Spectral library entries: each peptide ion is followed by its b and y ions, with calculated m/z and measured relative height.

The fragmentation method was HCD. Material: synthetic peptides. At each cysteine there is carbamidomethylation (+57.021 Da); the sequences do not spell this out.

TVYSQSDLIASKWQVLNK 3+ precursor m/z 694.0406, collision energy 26
    201.123 27 b2
    261.156 4 y2
    364.187 3 b3
    374.240 3 y3
    473.308 2 y4
    537.309 2 y9^2+
    593.851 1 y10^2+
    601.367 1 y5
    650.393 2 y11^2+
    707.906 2 y12^2+
    751.422 8 y13^2+
    787.446 3 y6
    815.452 10 y14^2+
    858.968 28 y15^2+
    915.541 1 y7
    940.499 100 y16^2+
    1002.573 3 y8
    1073.610 6 y9
    1186.694 3 y10

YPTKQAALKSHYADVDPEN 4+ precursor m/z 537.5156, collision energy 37
    133.061 100 y1
    261.123 11 b2
    359.156 3 y3
    362.171 6 b3
    380.703 2 b7^2+
    409.228 2 b11^3+
    463.582 2 b12^3+
    487.261 2 b13^3+
    490.266 6 b4
    525.604 25 b14^3+
    544.809 1 b10^2+
    558.626 2 b15^3+
    596.969 11 b16^3+
    613.338 11 b11^2+
    618.325 4 b5
    689.362 4 b6
    694.870 6 b12^2+
    730.388 4 b13^2+
    760.399 6 b7
    787.902 21 b14^2+
    837.436 5 b15^2+
    873.483 6 b8
    894.949 20 b16^2+

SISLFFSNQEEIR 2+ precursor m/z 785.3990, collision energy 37
    175.119 26 y1
    201.123 69 b2
    288.155 35 b3
    288.203 29 y2
    401.239 3 b4
    417.246 10 y3
    546.288 10 y4
    674.347 9 y5
    788.390 20 y6
    875.422 79 y7
    1022.490 100 y8
    1169.559 80 y9
    1282.643 14 y10
    1369.675 30 y11

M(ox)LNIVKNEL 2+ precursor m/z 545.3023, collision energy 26
    132.102 19 y1
    261.127 63 b2
    375.170 33 b3
    415.234 5 b7^2+
    479.755 38 b8^2+
    488.254 41 b4
    503.282 56 y4
    587.322 23 b5
    602.351 65 y5
    715.435 34 y6
    829.460 100 b7
    942.562 9 y8
    958.503 23 b8

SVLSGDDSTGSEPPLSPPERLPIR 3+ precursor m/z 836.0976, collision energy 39
    175.119 32 y1
    187.108 41 b2
    300.192 6 b3
    327.724 2 y5^2+
    385.256 11 y3
    387.224 1 b4
    440.772 1 y7^2+
    489.298 15 y8^2+
    498.340 9 y4
    532.814 6 y9^2+
    589.356 2 y10^2+
    637.883 13 y11^2+
    654.441 7 y5
    686.409 100 y12^2+
    750.930 3 y13^2+
    794.446 5 y14^2+
    822.957 13 y15^2+
    873.481 8 y16^2+
    880.536 2 y7
    916.997 20 y17^2+
    974.510 8 y18^2+
    977.589 9 y8
    1032.024 2 y19^2+
    1060.535 6 y20^2+
    1061.519 4 b21^2+
    1064.621 2 y9
    1104.051 8 y21^2+
    1274.758 3 y11
    1371.811 4 y12

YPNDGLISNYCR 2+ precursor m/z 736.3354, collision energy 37
    175.119 18 y1
    261.123 14 b2
    335.150 8 y2
    375.166 3 b3
    490.193 6 b4
    498.213 10 y3
    547.215 2 b5
    612.256 14 y4
    654.804 8 y11^2+
    660.299 3 b6
    699.288 100 y5
    812.372 93 y6
    925.456 21 y7
    974.458 2 b9
    982.477 85 y8
    1097.504 49 y9
    1211.547 74 y10
    1308.600 11 y11

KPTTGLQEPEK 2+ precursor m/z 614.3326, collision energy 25
    147.113 17 y1
    226.155 44 b2
    276.155 3 y2
    327.203 5 b3
    373.208 57 y3
    428.250 4 b4
    451.235 1 y8^2+
    476.759 1 b9^2+
    485.272 2 b5
    501.759 3 y9^2+
    502.251 8 y4
    541.280 8 b10^2+
    550.285 100 y10^2+
    598.356 4 b6
    630.309 7 y5
    726.414 8 b7
    743.393 4 y6
    800.415 17 y7
    855.457 45 b8
    901.463 22 y8
    952.510 1 b9
    1002.510 49 y9
    1081.552 23 b10
    1099.563 82 y10

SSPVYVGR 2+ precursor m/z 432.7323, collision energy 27
    175.071 9 b2
    175.119 1 y1
    232.140 3 y2
    331.209 7 y3
    345.700 100 y6^2+
    389.216 2 y7^2+
    494.272 63 y4
    593.341 21 y5
    690.393 34 y6

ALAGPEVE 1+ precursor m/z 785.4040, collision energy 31
    185.128 16 b2
    247.129 13 y2
    256.166 6 b3
    473.224 100 y4
    530.246 35 y5
    539.282 18 b6
    601.283 14 y6
    638.351 20 b7

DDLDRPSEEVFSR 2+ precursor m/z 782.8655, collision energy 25
    175.119 7 y1
    344.145 2 b3
    508.288 9 y4
    553.783 70 y9^2+
    578.759 1 b10^2+
    611.297 2 y10^2+
    615.273 9 b5
    637.330 6 y5
    667.839 100 y11^2+
    725.352 63 y12^2+
    928.401 4 b8
    950.458 16 y8
    1057.443 6 b9
    1156.512 4 b10

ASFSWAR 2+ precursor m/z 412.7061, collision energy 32
    159.076 16 b2
    175.119 22 y1
    246.156 10 y2
    432.235 33 y3
    519.267 100 y4
    666.336 56 y5
    753.368 21 y6

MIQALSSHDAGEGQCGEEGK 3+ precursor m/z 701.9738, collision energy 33
    147.113 14 y1
    204.134 56 y2
    245.132 68 b2
    333.177 41 y3
    373.190 48 b3
    444.228 27 b4
    462.219 11 y4
    519.241 51 y5
    679.272 75 y6
    687.273 43 y13^2+
    730.789 25 y14^2+
    774.305 43 y15^2+
    793.340 21 b15^2+
    807.330 8 y7
    821.851 13 b16^2+
    830.847 60 y16^2+
    864.352 70 y8
    866.366 100 y17^2+
    930.395 63 y18^2+
    979.404 24 b19^2+
    986.937 21 y19^2+
    993.394 13 y9
    1050.416 65 y10
    1121.453 59 y11
    1236.480 49 y12
    1373.539 17 y13
    1460.571 11 y14
    1547.603 11 y15